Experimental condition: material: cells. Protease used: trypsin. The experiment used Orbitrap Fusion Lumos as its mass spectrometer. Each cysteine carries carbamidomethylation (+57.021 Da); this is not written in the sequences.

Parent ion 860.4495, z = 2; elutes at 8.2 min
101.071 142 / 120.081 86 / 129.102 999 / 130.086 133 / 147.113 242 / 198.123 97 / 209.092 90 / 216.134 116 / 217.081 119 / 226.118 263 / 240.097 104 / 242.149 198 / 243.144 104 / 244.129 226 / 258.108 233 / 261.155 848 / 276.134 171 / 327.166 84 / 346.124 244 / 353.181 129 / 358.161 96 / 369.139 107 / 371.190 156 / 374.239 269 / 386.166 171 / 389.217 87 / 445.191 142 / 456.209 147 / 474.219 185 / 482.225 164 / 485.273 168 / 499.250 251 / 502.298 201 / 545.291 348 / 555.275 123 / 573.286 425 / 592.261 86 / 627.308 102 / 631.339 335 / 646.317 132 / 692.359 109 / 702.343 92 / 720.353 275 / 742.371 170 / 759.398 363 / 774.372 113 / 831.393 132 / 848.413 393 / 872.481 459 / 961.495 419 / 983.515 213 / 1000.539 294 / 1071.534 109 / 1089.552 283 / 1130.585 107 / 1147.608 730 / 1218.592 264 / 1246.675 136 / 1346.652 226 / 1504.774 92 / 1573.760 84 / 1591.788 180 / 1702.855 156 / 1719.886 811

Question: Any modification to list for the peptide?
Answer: No, there is none to report.

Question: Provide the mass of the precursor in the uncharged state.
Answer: That works out to 1718.884 Da: (m/z − 1.00728) × 2.

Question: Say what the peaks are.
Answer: 147.11: y1 +K; 261.16: y2 +N; 374.24: y3 +I; 502.30: y4 +Q; 631.34: y5 +E; 759.40: y6 +Q; 872.48: y7 +L; 1000.54: y8 +Q; 1147.61: y9 +F; 1246.68: y10 +V; 1504.77: y12 +EE; 1591.79: y13 +S; 216.13: b2 +KS; 474.22: b4 +EE; 573.29: b5 +V; 720.35: b6 +F; 848.41: b7 +Q; 961.50: b8 +L; 1089.55: b9 +Q; 1218.59: b10 +E; 1346.65: b11 +Q; 129.10: y1-H2O; 130.09: y1-NH3; 243.14: y2-H2O; 244.13: y2-NH3; 485.27: y4-NH3; 742.37: y6-NH3; 983.52: y8-NH3; 1130.59: y9-NH3; 198.12: b2-H2O; 327.17: b3-H2O; 456.21: b4-H2O; 555.28: b5-H2O; 702.34: b6-H2O; 831.39: b7-NH3; 1071.53: b9-H2O; 545.29: a5; 692.36: a6; 1719.89: precursor; 217.08: int SE; 240.10: int QE-H2O; 242.15: int QL; 258.11: int QE; 276.13: int FQ; 346.12: int SEE; 353.18: int LQE-H2O; 358.16: int EEV; 371.19: int LQE; 386.17: int QEQ; 389.22: int FQL; 445.19: int SEEV; 499.25: int QLQE; 101.07: imm Q; 120.08: imm F

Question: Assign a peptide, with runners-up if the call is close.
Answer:
#1 KSEEVFQLQEQINK, very strong

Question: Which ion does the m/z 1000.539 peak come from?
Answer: m/z 1000.539 is y8: the last 8 residues (QLQEQINK), charge 1+.

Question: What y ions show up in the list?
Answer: y1, y2, y3, y4, y5, y6, y7, y8, y9, y10, y12 and y13.

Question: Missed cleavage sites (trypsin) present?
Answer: Yes; the enzyme missed 1, after K1.